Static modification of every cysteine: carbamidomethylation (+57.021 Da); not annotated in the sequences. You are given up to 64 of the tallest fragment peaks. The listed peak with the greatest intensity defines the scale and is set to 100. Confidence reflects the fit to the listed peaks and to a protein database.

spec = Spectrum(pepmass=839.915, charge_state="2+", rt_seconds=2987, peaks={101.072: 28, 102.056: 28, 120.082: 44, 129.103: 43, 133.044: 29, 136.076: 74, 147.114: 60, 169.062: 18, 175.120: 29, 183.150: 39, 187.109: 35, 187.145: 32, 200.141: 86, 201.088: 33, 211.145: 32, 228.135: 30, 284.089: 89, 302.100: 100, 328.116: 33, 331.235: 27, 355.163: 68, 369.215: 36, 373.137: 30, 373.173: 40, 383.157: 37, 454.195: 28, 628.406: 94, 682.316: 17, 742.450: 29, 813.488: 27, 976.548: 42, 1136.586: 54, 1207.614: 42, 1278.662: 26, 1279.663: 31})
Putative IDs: {"EGDVAACYANPSLALK": "99%"}
Molecular formula: C72H115N19O25S
Share of listed intensity explained: 61%
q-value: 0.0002
Source protein: UDP-glucose 4-epimerase (GALE, F6SUZ2)
Protein positions: 301-316
Assignments:
mz,ion
102.056,a1+
129.103,y1-H2O+
133.044,immonium C(cam)
136.076,immonium Y
147.114,y1+
169.062,b2-H2O+
284.089,b3-H2O+
302.100,b3+
331.235,y3+
369.215,internal PSLA
383.157,b4-H2O+
454.195,b5-H2O+
628.406,y6+
742.450,y7+
813.488,y8+
976.548,y9+
1136.586,y10+
1207.614,y11+
1278.662,y12+
1279.663,y12+ M+1

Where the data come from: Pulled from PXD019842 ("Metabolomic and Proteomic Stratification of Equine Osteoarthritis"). The analysed material came from Equus caballus. Experimental condition: material: synovial fluid; extract: ProteoMiner depleted. Digestion was done with trypsin. Instrument for these spectra: Q Exactive.